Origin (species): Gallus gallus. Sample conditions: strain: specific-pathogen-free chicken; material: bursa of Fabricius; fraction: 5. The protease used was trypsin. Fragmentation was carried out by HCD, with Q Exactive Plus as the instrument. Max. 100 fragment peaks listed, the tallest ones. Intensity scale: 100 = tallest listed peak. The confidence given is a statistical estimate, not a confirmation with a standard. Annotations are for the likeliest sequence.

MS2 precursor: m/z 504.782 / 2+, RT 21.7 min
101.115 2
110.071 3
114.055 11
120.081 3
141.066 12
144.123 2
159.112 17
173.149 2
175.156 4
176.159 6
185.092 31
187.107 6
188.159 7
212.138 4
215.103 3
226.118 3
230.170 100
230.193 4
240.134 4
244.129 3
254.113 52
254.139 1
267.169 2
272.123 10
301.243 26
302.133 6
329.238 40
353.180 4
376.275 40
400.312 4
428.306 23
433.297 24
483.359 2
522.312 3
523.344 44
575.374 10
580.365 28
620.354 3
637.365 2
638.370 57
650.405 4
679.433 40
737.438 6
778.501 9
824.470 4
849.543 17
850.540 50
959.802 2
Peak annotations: 376.275 is y1 +K[+229.1629], 523.344 is y2 +F, 638.370 is y3 +D, 737.438 is y4 +V, 824.470 is y5 +S, 114.055 is b1 +[+42.0106]-A, 185.092 is b2 +A, 272.123 is b3 +S, 620.354 is y3-H2O, 254.113 is b3-H2O, 353.180 is b4-H2O, 244.129 is a3, 302.133 is int SVD, 120.081 is imm(F), 230.170 is cleaved tag
Ranking:
- [+42.0106]-AASVDFK[+229.1629], 0.99
Mods: acetylation on the N-terminus and a TMT 6/10/11-plex tag on K7
Formula: C43[13C]4H74N9[15N]O14
Matched intensity: 51%
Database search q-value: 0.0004
Precursor neutral mass: 1007.549 Da
Residues the ladder does not order: none